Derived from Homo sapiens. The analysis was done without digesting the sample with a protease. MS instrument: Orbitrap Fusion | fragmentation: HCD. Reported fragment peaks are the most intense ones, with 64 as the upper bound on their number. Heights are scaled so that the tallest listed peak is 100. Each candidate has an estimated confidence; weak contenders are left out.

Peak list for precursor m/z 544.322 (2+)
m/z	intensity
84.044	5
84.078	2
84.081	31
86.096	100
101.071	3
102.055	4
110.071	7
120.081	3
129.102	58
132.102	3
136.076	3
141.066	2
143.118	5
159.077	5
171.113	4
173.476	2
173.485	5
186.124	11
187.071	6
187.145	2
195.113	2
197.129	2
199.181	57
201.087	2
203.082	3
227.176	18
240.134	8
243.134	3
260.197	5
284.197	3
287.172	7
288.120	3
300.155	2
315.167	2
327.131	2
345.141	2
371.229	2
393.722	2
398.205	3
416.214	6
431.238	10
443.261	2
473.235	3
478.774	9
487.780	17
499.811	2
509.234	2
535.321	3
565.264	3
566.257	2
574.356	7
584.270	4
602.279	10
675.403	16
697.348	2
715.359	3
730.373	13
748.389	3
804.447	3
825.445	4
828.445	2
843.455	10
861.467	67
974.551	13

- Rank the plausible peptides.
  LLGETGKEKL, probability 0.99

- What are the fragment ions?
  y1 (132.102), y2 (260.197), y5 (574.356), y6 (675.403), y7 (804.447), y8 (861.467), y8(2+) (431.238), y9 (974.551), y9(2+) (487.780), b2 (227.176), b3 (284.197), b8 (828.445), b9(2+) (478.774), y3-H2O (371.229), y7-H2O(2+) (393.722), y8-H2O (843.455), a2 (199.181), prec-H2O(2+) (535.321), int TG-H2O (141.066), int LG-CO (143.118), int TG (159.077), int LG (171.113), int GK (186.124), int GE (187.071), int TGK (287.172), int GET (288.120), int LGE (300.155), int GKE (315.167), int GETG (345.141), int ETGK (416.214), int GKEK (443.261), immonium E-H2O (84.044), immonium K-NH3 (84.081), immonium L/I (86.096), immonium E (102.055)

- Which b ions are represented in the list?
  b2, b3, b8 and b9.

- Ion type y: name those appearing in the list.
  y1, y2, y5, y6, y7, y8 and y9.

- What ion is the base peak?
  The peak at m/z 86.096 is the ion immonium L/I, which here means the immonium ion of leucine or isoleucine.